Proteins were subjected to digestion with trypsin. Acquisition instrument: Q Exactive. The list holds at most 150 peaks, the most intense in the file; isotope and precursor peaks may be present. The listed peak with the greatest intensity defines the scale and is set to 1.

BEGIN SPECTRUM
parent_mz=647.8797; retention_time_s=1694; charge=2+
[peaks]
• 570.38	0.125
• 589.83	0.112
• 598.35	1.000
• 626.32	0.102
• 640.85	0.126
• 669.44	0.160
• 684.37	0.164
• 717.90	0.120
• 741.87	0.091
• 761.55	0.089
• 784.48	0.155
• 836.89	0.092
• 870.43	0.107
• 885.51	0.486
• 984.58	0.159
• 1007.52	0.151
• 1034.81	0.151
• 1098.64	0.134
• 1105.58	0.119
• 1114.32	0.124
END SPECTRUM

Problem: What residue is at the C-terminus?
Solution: R, that is, arginine.

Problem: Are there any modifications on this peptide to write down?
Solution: None.

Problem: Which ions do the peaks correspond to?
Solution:
ion	m/z
y5	570.38
y11-NH3^2	589.83
y11^2	598.35
b6	626.32
y6	669.44
y7	784.48
y8	885.51
y9	984.58
y10	1098.64

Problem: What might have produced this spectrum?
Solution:
* VPNVTDVGLKPR (99%)

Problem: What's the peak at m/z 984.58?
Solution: That's y9 at m/z 984.58, in other words the last 9 residues (VTDVGLKPR), charge 1+.

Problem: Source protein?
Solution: Peroxisomal fatty acid beta-oxidation multifunctional protein AIM1 (AIM1, Q9ZPI6), residues 296 to 307 (other genes whose proteins hold it: 2).